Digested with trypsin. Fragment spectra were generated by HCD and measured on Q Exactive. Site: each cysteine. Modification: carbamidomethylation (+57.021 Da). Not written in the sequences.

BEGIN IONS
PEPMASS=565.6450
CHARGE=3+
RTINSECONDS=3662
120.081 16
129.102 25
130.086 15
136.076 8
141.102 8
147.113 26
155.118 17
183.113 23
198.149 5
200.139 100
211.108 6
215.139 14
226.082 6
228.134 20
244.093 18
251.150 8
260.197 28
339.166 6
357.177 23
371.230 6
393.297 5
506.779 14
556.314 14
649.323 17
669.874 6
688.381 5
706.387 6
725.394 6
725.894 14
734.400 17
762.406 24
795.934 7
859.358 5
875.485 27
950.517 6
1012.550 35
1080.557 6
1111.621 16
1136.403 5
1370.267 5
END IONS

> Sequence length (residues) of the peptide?
It contains 14 residues.

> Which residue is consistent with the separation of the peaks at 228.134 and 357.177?
Gap 129.043: glutamate (E), residue mass 129.043.

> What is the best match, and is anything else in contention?
* NLENIVHLIMEEIK (firm)

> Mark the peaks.
129.102 y1-H2O | 130.086 y1-NH3 | 147.113 y1 | 200.139 a2 | 211.108 b2-NH3 | 226.082 int. EN-H2O | 228.134 b2 | 244.093 int. EN | 251.150 int. HL | 260.197 y2 | 339.166 b3-H2O | 357.177 b3 | 371.230 y3-H2O | 506.779 y8 2+ | 556.314 y9 2+ | 649.323 y5 | 669.874 y11 2+ | 725.394 y12-H2O 2+ | 734.400 y12 2+ | 762.406 y6 | 875.485 y7 | 1012.550 y8 | 1111.621 y9